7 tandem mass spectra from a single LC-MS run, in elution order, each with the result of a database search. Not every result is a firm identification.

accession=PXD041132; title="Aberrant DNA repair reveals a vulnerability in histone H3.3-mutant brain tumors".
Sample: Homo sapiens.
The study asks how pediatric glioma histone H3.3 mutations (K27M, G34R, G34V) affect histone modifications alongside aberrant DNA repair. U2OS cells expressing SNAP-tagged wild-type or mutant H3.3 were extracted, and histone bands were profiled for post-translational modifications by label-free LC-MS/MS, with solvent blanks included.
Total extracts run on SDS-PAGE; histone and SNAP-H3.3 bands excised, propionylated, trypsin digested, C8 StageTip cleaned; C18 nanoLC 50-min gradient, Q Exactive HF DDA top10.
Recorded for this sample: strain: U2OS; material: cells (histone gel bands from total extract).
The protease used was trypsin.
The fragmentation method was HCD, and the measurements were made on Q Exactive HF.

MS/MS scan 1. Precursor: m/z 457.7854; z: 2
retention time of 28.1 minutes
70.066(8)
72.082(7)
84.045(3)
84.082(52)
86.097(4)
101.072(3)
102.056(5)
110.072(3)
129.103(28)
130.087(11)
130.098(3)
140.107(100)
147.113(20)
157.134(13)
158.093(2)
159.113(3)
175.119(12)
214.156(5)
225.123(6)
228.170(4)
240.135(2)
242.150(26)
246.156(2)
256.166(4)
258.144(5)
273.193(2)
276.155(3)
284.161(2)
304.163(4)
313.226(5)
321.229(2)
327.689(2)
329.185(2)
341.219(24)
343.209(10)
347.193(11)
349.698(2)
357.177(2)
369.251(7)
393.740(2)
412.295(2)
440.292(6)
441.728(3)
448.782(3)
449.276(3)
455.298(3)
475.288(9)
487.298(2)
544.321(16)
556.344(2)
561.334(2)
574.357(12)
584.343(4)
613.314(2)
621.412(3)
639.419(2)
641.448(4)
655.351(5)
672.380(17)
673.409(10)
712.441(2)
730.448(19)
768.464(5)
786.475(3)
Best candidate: K[Propionyl]GVVKAEK, probability 0.85 / [Propionyl]-KGVVKAEK, probability 0.05
The peaks do not settle the modification site.
Fragment assignments for the first candidate: 84.082 -> imm. K-NH3, 129.103 -> y1-H2O, 242.150 -> b2, 341.219 -> b3, 147.113 -> y1, 730.448 -> y7, 157.134 -> a1, 574.357 -> y5, 347.193 -> y3, 130.087 -> y1-NH3, 475.288 -> y4, 72.082 -> imm. V, 440.292 -> b4, 225.123 -> b2-NH3, 313.226 -> a3, 768.464 -> b7, 102.056 -> imm. E, 258.144 -> y2-H2O, 214.156 -> a2, 256.166 -> internal GVV, 276.155 -> y2, 448.782 -> p-H2O++, 621.412 -> b6-H2O, 449.276 -> p-NH3++, 84.045 -> imm. E-H2O, 639.419 -> b6, 556.344 -> y5-H2O, 412.295 -> a4, 712.441 -> y7-H2O, 329.185 -> y3-H2O

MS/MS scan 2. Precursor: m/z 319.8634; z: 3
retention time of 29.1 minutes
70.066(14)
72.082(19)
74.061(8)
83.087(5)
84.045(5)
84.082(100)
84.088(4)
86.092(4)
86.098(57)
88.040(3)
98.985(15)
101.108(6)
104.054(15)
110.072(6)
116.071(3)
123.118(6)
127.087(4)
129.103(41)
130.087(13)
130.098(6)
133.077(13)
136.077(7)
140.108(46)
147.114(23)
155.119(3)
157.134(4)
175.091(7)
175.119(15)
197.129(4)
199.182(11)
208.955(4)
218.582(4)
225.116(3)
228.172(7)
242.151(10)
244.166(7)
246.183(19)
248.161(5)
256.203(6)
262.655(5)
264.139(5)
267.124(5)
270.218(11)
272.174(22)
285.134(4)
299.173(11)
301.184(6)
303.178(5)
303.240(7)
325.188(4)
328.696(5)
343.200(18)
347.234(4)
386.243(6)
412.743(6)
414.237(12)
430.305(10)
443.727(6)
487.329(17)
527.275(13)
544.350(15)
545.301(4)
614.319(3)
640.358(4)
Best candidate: KVDAGGK[Propionyl]VK, probability 0.90
Fragment assignments: 84.082 -> imm. K-NH3, 129.103 -> y1-H2O, 147.114 -> y1, 72.082 -> imm. V, 246.183 -> y2, 343.200 -> b3, 487.329 -> y4, 544.350 -> y5, 130.087 -> y1-NH3, 414.237 -> b4, 299.173 -> internal GGK[Propionyl], 430.305 -> y3, 74.061 -> y1++, 228.172 -> b2, 244.166 -> y4++, 101.108 -> a1, 386.243 -> a4, 325.188 -> b3-H2O, 88.040 -> imm. D

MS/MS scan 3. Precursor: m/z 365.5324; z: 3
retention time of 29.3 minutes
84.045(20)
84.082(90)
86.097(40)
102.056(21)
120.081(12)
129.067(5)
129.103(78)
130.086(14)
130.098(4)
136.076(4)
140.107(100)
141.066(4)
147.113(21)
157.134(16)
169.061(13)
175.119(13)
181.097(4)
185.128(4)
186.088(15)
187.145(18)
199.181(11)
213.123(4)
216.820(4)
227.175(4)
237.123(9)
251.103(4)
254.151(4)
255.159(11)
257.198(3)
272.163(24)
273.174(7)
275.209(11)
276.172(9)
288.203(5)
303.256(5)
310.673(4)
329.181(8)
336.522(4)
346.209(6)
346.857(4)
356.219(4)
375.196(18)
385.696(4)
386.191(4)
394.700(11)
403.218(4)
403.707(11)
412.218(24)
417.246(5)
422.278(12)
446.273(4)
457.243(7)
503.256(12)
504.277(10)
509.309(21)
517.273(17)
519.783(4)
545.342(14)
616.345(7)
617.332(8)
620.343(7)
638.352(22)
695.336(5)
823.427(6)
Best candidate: SK[Propionyl]GQESFKK, probability 0.90
Fragment assignments: 84.082 -> imm. K-NH3, 129.103 -> y1-H2O, 272.163 -> b2, 412.218 -> y7++, 638.352 -> y5, 102.056 -> imm. E, 509.309 -> y4, 147.113 -> y1, 84.045 -> imm. E-H2O, 375.196 -> y6-NH3++, 130.086 -> y1-NH3, 120.081 -> imm. F, 422.278 -> y3, 403.707 -> y7-NH3++, 255.159 -> y4++, 275.209 -> y2, 504.277 -> y8++, 329.181 -> b3, 620.343 -> y5-H2O, 457.243 -> b4, 823.427 -> y7, 336.522 -> y8+++, 310.673 -> y5-H2O++, 403.218 -> y7-H2O++, 254.151 -> b2-H2O, 257.198 -> y2-H2O

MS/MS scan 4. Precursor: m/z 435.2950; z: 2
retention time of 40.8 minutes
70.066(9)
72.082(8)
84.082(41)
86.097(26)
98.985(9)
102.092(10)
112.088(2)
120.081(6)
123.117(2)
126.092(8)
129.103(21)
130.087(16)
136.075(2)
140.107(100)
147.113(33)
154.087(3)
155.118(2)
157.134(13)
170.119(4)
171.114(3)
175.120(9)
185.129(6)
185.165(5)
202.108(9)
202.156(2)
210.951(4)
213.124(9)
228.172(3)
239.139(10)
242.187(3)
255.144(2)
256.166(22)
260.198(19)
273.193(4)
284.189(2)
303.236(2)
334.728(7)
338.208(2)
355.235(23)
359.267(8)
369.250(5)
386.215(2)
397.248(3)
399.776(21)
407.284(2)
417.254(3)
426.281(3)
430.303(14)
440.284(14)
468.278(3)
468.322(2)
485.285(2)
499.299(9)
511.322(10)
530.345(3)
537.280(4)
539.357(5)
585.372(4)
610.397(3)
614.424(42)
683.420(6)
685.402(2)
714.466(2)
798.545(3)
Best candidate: AK[Propionyl]K[Propionyl]AVLK, probability 0.90
Fragment assignments: 614.424 -> y5, 84.082 -> imm. K-NH3, 147.113 -> y1, 86.097 -> imm. L/I, 355.235 -> internal K[Propionyl]AV, 256.166 -> b2, 399.776 -> y6++, 129.103 -> y1-H2O, 260.198 -> y2, 130.087 -> y1-NH3, 440.284 -> b3, 430.303 -> y4, 239.139 -> b2-NH3, 511.322 -> b4, 72.082 -> imm. V, 359.267 -> y3, 539.357 -> internal K[Propionyl]K[Propionyl]AV, 798.545 -> y6, 242.187 -> y2-H2O, 610.397 -> b5, 228.172 -> a2, 468.322 -> internal K[Propionyl]AVL

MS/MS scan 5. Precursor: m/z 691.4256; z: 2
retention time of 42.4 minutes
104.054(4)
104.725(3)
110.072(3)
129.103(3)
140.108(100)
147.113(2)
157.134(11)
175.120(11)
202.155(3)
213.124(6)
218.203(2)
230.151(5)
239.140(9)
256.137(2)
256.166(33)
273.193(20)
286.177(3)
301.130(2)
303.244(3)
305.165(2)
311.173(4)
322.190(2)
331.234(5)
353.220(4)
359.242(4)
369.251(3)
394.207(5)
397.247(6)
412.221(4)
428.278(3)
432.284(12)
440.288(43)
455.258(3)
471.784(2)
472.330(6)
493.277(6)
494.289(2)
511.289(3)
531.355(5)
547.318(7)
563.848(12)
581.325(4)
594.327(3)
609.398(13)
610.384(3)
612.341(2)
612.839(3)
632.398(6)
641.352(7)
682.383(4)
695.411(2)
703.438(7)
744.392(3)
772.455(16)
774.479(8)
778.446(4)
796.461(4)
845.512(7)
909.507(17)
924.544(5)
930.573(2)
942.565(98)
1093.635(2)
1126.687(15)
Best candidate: AK[Propionyl]LANPSIVTK[Propionyl]K, probability 0.60 / AK[Propionyl]LAPNSIVTK[Propionyl]K, probability 0.25
Two adjacent residues could be the other way round.
Fragment assignments for the first candidate: 942.565 -> y8, 440.288 -> b4, 256.166 -> b2, 1126.687 -> y10, 432.284 -> y3, 563.848 -> y10++, 239.140 -> b2-NH3, 397.247 -> internal PSIV, 331.234 -> y2, 531.355 -> y4, 412.221 -> internal NPSI, 286.177 -> internal TK[Propionyl], 129.103 -> y1-H2O, 369.251 -> b3, 147.113 -> y1, 471.784 -> y8++

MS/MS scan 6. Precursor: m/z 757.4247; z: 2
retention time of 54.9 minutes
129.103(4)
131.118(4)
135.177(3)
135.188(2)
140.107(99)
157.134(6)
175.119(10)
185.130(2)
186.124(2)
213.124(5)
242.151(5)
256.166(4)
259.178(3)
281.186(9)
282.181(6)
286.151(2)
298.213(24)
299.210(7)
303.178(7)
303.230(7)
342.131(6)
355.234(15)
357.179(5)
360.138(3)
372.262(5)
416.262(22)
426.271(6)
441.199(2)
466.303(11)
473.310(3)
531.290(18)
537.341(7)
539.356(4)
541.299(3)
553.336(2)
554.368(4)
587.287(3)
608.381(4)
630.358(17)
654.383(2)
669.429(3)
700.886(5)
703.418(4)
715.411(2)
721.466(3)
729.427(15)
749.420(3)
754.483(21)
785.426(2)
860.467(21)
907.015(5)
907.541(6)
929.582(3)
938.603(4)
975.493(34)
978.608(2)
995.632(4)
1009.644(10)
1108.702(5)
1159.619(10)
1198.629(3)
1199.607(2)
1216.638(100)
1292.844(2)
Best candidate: LK[Propionyl]GK[Propionyl]DMVVDIQR, probability 0.90
Fragment assignments: 1216.638 -> y10, 975.493 -> y8, 298.213 -> b2, 416.262 -> y3, 860.467 -> y7, 531.290 -> y4, 630.358 -> y5, 729.427 -> y6, 355.234 -> b3, 175.119 -> y1, 1159.619 -> y9, 281.186 -> b2-NH3, 303.178 -> y2, 426.271 -> internal K[Propionyl]GK[Propionyl], 700.886 -> y11++, 242.151 -> internal K[Propionyl]G, 357.179 -> internal GK[Propionyl]D, 539.356 -> b4, 541.299 -> internal K[Propionyl]GK[Propionyl]D, 1198.629 -> y10-H2O, 654.383 -> b5, 785.426 -> b6, 286.151 -> y2-NH3, 1199.607 -> y10-NH3

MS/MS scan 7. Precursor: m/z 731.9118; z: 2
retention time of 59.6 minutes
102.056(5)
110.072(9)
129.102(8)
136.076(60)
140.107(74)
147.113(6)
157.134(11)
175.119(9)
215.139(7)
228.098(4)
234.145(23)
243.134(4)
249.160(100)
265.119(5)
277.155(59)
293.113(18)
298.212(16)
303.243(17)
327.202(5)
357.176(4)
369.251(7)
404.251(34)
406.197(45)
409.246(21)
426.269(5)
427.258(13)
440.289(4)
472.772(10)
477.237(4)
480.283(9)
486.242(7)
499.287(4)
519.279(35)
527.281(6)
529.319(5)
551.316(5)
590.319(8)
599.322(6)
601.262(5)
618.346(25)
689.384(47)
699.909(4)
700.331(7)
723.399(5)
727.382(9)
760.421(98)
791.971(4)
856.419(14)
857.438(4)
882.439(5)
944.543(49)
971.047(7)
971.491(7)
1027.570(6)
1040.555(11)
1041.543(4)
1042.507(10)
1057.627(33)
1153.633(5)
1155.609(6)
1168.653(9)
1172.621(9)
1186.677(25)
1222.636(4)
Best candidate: LYELK[Propionyl]AAVDGLSK, probability 0.90
Fragment assignments: 249.160 -> a2, 760.421 -> y8, 136.076 -> imm. Y, 277.155 -> b2, 944.543 -> b8, 689.384 -> y7, 406.197 -> b3, 519.279 -> b4, 404.251 -> y4, 1057.627 -> y10, 1186.677 -> y11, 618.346 -> y6, 234.145 -> y2, 409.246 -> internal ELK[Propionyl]-H2O, 293.113 -> internal YE, 298.212 -> internal LK[Propionyl], 427.258 -> internal ELK[Propionyl], 472.772 -> b8++, 1168.653 -> y11-H2O, 590.319 -> internal YELK[Propionyl], 129.102 -> y1-H2O, 369.251 -> internal LK[Propionyl]A, 215.139 -> internal EL-CO, 147.113 -> y1, 265.119 -> internal YE-CO, 327.202 -> internal K[Propionyl]AA, 529.319 -> y10++, 102.056 -> imm. E, 426.269 -> internal K[Propionyl]AAV, 723.399 -> p-NH3++, 440.289 -> internal LK[Propionyl]AA, 357.176 -> internal AAVD, 243.134 -> internal EL